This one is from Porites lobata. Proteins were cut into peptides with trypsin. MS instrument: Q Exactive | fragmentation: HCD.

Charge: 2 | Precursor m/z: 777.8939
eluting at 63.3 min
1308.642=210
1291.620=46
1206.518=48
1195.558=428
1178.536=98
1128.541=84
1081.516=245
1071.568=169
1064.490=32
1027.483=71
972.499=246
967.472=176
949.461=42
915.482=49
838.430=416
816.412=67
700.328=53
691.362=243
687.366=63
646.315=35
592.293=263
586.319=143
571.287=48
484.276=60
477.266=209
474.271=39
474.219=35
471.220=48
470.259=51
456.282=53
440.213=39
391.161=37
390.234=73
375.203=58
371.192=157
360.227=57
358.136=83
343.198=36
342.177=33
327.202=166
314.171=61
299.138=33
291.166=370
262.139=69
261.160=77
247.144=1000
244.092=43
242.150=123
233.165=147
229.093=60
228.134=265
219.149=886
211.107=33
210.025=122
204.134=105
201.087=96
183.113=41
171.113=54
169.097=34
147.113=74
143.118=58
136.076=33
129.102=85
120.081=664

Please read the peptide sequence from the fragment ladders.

Given a precursor m/z of 777.8939 and a charge of 2+, the neutral mass equals 1553.773 Da.

Starting from water plus a proton (19.018), the y series reads from the C-terminus:
y1 147.113: +128.095 = K
y2 204.134: +57.021 = G
y3 291.166: +87.032 = S
y4 390.234: +99.068 = V
y5 477.266: +87.032 = S
y6 592.293: +115.027 = D
y7 691.362: +99.069 = V
y8 838.430: +147.068 = F
y9 967.472: +129.042 = E
y10 1081.516: +114.044 = N
y11 1195.558: +114.042 = N
y12 1308.642: +113.084 = L/I
Delta mass, final y ion to intact peptide (MH+): 246.14 = a mass that would fit F + V

The b ladder begins at 1.007 (a proton) and is read from the N-terminus:
b2 247.144: +246.137 = a mass that would fit F + V
b3 360.227: +113.083 = L/I
b4 474.271: +114.044 = N

Result: (246.137 Da)LNNEFVDSVSGK, incomplete where a mass is shown. Read L as L or I.

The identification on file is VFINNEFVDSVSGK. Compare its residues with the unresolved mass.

VF weighs 246.137, for the gap of 246.137.
Calculated mass 1553.773 Da; observed 1553.773 Da.

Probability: 99%
Marked peaks: 120.081 (Imm-F), 129.102 (y1-H2O), 147.113 (y1), 204.134 (y2), 219.149 (a2), 228.134 (int(IN)), 229.093 (int(NN)), 233.165 (int(FI-CO)), 244.092 (int(NE)), 247.144 (b2), 261.160 (int(FI)), 291.166 (y3), 342.177 (int(INN)), 358.136 (int(NNE)), 360.227 (b3), 375.203 (int(FIN)), 390.234 (y4), 391.161 (int(NEF)), 471.220 (int(INNE)), 474.271 (b4), 477.266 (y5), 571.287 (b5-NH3), 592.293 (y6), 646.315 (y12-NH3++), 691.362 (y7), 700.328 (b6-NH3), 838.430 (y8), 949.461 (y9-H2O), 967.472 (y9), 1064.490 (y10-NH3), 1081.516 (y10), 1178.536 (y11-NH3), 1195.558 (y11), 1291.620 (y12-NH3), 1308.642 (y12)